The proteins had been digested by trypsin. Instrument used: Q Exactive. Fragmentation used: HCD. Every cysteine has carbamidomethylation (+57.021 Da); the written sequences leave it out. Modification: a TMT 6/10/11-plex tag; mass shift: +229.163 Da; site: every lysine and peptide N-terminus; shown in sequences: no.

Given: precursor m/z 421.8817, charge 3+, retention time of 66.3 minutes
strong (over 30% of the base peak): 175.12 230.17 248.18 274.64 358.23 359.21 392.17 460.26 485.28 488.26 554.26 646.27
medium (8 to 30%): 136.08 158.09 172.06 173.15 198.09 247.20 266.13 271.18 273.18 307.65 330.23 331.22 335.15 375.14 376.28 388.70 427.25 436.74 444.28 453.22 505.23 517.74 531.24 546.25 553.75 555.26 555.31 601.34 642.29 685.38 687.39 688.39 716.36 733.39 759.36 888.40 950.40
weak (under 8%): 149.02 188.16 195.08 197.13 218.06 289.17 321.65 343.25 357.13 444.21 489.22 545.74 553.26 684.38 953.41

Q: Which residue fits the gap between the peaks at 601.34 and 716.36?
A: Here the gap is 115.02, a match for aspartate (D) with its residue mass of 115.03.

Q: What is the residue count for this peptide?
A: Length: 8 residues.

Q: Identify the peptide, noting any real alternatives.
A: EELDRGCR
ID confidence: almost certain

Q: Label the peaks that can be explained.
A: 230.17 -> tag ion, 488.26 -> b2, 175.12 -> y1, 274.64 -> y4^2+, 392.17 -> y3, 359.21 -> b1, 646.27 -> y5-NH3, 460.26 -> a2, 716.36 -> b4, 531.24 -> y4-NH3, 158.09 -> y1-NH3, 331.22 -> a1, 453.22 -> y7^2+, 388.70 -> y6^2+, 601.34 -> b3, 759.36 -> y6-NH3, 266.13 -> y4-NH3^2+, 375.14 -> y3-NH3, 436.74 -> b5^2+, 335.15 -> y2, 888.40 -> y7-NH3, 218.06 -> internal-GC, 444.21 -> y7-H2O^2+

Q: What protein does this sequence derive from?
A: Hsp90 co-chaperone Cdc37 (CDC37, Q16543), residues 48 to 55.

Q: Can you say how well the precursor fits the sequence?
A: Calc. m/z 421.8820, error -0.6 ppm.

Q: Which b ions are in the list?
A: b1, b2, b3, b4 and b5.

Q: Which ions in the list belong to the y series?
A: y1, y2, y3, y4, y6 and y7.